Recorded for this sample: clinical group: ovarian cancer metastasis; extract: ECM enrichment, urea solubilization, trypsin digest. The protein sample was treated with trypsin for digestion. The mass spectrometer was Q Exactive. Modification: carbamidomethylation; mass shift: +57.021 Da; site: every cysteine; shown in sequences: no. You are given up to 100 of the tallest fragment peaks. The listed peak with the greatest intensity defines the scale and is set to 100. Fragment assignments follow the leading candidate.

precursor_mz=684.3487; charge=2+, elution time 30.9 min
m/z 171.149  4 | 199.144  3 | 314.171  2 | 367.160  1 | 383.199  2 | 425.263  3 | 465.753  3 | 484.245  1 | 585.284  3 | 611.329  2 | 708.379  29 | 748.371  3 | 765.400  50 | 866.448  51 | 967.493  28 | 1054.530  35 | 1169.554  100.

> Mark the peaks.
171.149: a2
199.144: b2
314.171: b3
383.199: y7^2
425.263: y3
484.245: y9^2
585.284: y11^2
611.329: y5
708.379: y6
748.371: y7-17
765.400: y7
866.448: y8
967.493: y9
1054.530: y10
1169.554: y11

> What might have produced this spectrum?
VVN(deam)STTGPGEHLR (almost certain)

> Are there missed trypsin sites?
Zero missed sites.

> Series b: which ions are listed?
b2 and b3.